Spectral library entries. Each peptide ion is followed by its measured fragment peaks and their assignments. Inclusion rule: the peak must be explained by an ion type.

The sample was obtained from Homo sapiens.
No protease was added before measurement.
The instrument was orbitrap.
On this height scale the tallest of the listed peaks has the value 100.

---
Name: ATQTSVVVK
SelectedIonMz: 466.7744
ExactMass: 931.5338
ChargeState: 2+
mzs: [129.102, 130.086, 145.097, 147.113, 155.082, 173.092, 246.182, 270.145, 283.141, 286.176, 288.156, 345.250, 387.224, 416.214, 444.318, 531.350, 632.398, 742.448, 743.431, 760.456]
intensities: [89, 48, 90, 85, 44, 40, 78, 39, 15, 22, 38, 53, 26, 15, 20, 54, 100, 69, 59, 42]
ann: ["y1-18", "y1-17", "a2", "y1", "b2-18", "b2", "y2", "internal-TSV-18", "b3-18", "internal-SVV", "internal-TSV", "y3", "internal-TSVV", "internal-QTSV", "y4", "y5", "y6", "y7-18", "y7-17", "y7"]
Posterior probability: 99%

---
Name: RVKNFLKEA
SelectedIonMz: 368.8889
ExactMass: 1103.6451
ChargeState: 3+
mzs: [112.087, 120.081, 201.087, 228.182, 249.661, 256.177, 347.192, 384.272, 460.277, 481.289, 498.315, 499.300, 518.297, 617.388, 628.356, 645.383, 730.470, 758.467]
intensities: [7, 100, 17, 26, 6, 21, 18, 23, 11, 71, 10, 5, 8, 42, 15, 11, 49, 13]
ann: ["immonium R-17", "b2-17^2", "y2-18", "a2", "b4^2", "b2", "y3", "b3", "y4", "b4-17", "b4", "b8-18^2", "internal-FLKE", "a5", "b5-17", "b5", "a6", "b6"]
Posterior probability: 99%

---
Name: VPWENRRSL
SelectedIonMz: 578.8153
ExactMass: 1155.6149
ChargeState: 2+
mzs: [159.092, 169.133, 197.128, 375.235, 413.182, 472.241, 512.252, 628.352, 645.379, 757.395, 774.422, 839.427, 938.495, 943.474, 960.501, 1040.527, 1057.552, 1156.621]
intensities: [5, 6, 4, 2, 2, 2, 2, 7, 7, 17, 3, 4, 4, 32, 8, 45, 40, 100]
ann: ["immonium W", "a2", "b2", "y3", "internal-PWE", "y7-17^2", "b4", "y5-17", "y5", "y6-17", "y6", "internal-PWENRR", "b7", "y7-17", "y7", "y8-17", "y8", "precursor"]
Posterior probability: 99%

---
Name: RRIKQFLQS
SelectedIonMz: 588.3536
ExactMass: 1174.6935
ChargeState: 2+
mzs: [112.087, 120.081, 216.098, 217.082, 234.108, 277.698, 409.266, 426.294, 537.361, 554.389, 579.349, 665.419, 682.448, 801.524, 812.488, 829.516, 914.607, 925.573, 942.601, 1042.663, 1053.628, 1070.657, 1175.701]
intensities: [1, 7, 4, 5, 3, 2, 2, 2, 3, 1, 2, 4, 4, 18, 9, 9, 24, 11, 21, 6, 5, 26, 100]
ann: ["immonium R-17", "immonium F", "y2-18", "y2-17", "y2", "b4^2", "b3-17", "b3", "b4-17", "b4", "precursor-18^2", "b5-17", "b5", "a6", "b6-17", "b6", "a7", "b7-17", "b7", "a8", "b8-17", "b8", "precursor"]
Posterior probability: 99%

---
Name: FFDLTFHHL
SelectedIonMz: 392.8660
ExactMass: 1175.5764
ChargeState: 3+
mzs: [110.071, 120.081, 132.102, 251.150, 267.150, 269.161, 386.182, 406.219, 422.193, 654.336]
intensities: [15, 100, 15, 2, 4, 9, 3, 3, 2, 3]
ann: ["immonium H", "immonium F", "y1", "y2-18", "a2", "y2", "internal-TFH", "y3", "internal-FHH", "y5"]
Posterior probability: 95%